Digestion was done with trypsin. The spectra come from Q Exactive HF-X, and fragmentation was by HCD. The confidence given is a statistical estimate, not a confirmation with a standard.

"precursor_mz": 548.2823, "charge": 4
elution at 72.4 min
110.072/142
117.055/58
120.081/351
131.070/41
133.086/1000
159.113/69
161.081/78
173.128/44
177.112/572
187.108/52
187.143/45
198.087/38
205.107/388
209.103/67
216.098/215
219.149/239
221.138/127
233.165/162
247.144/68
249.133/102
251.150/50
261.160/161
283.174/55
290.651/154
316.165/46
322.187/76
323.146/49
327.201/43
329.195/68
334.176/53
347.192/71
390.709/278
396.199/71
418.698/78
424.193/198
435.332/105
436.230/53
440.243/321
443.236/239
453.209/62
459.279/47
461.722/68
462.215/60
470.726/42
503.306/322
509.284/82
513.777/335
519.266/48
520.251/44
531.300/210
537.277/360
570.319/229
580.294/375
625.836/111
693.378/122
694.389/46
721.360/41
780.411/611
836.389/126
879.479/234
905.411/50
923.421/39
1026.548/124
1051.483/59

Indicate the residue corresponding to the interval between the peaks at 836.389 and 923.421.
Between the peaks lies a gap of 87.032, matching serine (S), for which the residue mass is 87.032.

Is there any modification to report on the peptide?
Modifications to report: none.

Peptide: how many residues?
Peptide length = 20 residues.

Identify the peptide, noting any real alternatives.
1) TNAHLPSDSQLFVSLHNGPR [99%]

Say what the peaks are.
110.072 immonium H, 120.081 immonium F, 159.113 int(VS-CO), 187.108 int(VS), 198.087 b2-H2O, 209.103 int(AH), 216.098 b2, 219.149 int(FV-CO), 233.165 int(LF-CO), 247.144 int(FV), 251.150 int(HL), 261.160 int(LF), 290.651 y5(2+), 316.165 int(FVS-H2O), 322.187 int(AHL), 323.146 int(NAH), 329.195 y3, 334.176 int(FVS), 347.192 y6(2+), 390.709 y7(2+), 396.199 a4, 418.698 b8(2+), 424.193 b4, 436.230 int(NAHL), 440.243 y8(2+), 443.236 y4, 453.209 b9-H2O(2+), 462.215 b9(2+), 509.284 a5, 513.777 y9(2+), 519.266 b5-H2O, 520.251 b5-NH3, 537.277 b5, 570.319 y10(2+), 580.294 y5, 625.836 y11-NH3(2+), 693.378 y6, 721.360 b7, 780.411 y7, 836.389 b8, 879.479 y8, 905.411 b9-H2O, 923.421 b9, 1026.548 y9, 1051.483 b10

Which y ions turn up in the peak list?
y3, y4, y5, y6, y7, y8, y9 and y10.

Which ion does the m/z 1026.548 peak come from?
m/z 1026.548 represents y9, namely the last 9 residues (FVSLHNGPR), charge 1+.

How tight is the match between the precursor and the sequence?
Calculation gives m/z 548.2817, hence an error of +1.1 ppm.

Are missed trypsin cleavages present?
No missed cleavages.